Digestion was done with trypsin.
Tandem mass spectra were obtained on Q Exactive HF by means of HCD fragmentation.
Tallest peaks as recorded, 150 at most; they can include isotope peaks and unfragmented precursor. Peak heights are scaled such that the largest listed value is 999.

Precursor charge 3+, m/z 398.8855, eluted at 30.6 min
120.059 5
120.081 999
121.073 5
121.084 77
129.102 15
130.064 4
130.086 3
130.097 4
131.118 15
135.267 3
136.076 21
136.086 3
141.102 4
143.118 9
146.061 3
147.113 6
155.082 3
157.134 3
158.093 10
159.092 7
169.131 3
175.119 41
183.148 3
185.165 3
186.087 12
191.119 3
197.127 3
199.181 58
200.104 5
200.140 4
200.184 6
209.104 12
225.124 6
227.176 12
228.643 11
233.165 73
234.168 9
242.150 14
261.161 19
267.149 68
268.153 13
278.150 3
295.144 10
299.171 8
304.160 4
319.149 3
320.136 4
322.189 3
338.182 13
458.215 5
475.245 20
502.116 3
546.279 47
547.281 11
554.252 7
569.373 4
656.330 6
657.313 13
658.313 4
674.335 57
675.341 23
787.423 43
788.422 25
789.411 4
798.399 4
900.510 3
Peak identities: {"175.12": "y1 +R", "338.18": "y2 +Y", "475.25": "y3 +H", "546.28": "y4 +A", "674.34": "y5 +Q", "787.42": "y6 +L", "900.51": "y7 +I", "295.14": "b2 +FF", "158.09": "y1-NH3", "458.22": "y3-NH3", "657.31": "y5-NH3", "267.15": "a2", "199.18": "internal IL-CO", "200.10": "internal QA", "209.10": "internal AH", "227.18": "internal IL", "233.17": "internal FI-CO", "242.15": "internal LQ", "261.16": "internal FI", "120.08": "imm. F", "136.08": "imm. Y", "121.08": "imm. F isotope", "200.18": "internal IL-CO isotope", "234.17": "internal FI-CO isotope", "268.15": "a2 isotope", "547.28": "y4 isotope", "658.31": "y5-NH3 isotope", "675.34": "y5 isotope", "788.42": "y6 isotope"}
Suggested sequence: FFILQAHYR - confident, 99%
Mods: none; Elemental formula: C59H83N15O12; Mass error: +0.1 ppm; Explained intensity: 90%; Backbone bonds with an ion: 7 of 8; Neutral mass: 1193.635 Da